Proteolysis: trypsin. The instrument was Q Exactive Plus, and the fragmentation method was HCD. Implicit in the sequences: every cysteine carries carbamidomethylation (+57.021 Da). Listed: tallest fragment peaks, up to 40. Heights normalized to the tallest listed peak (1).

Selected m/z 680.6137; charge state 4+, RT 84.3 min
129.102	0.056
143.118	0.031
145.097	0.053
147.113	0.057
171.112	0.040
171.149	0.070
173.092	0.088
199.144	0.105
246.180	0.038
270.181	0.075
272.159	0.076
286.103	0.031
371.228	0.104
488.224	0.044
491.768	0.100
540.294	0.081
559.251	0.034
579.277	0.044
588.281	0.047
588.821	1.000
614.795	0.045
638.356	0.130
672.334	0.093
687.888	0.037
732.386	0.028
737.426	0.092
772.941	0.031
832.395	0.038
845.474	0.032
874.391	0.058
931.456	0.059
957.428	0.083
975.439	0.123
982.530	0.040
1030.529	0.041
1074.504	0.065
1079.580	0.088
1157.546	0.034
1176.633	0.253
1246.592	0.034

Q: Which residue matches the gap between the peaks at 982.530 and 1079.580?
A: Subtraction gives 97.050, which matches the residue mass of proline (P) (97.053).

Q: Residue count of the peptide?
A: The peptide has 25 residues.

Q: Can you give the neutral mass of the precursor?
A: The m/z less the proton mass (1.00728), all multiplied by 4, is 2718.426 Da.

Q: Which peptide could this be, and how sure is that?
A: KDEWISDTVTAVVVPPHIDSANVVK
Confidence in the match: 0.99

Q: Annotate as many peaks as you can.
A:
129.102  y1-H2O
143.118  int. AV-CO
145.097  int. TA-CO
147.113  y1
171.112  int. AV
171.149  int. VV-CO
173.092  int. TA
199.144  int. VV
246.180  y2
270.181  int. AVV
272.159  int. VTA
371.228  int. VTAV
488.224  b8++
491.768  y9++
540.294  y10++
559.251  b4
579.277  b10-H2O++
588.281  b10++
588.821  y11++
614.795  b11-H2O++
638.356  y12++
672.334  b5
687.888  y13++
732.386  y7
737.426  y14++
772.941  y15++
845.474  y8
874.391  b7
957.428  b8-H2O
975.439  b8
982.530  y9
1074.504  b9
1079.580  y10
1157.546  b10-H2O
1176.633  y11
1246.592  b11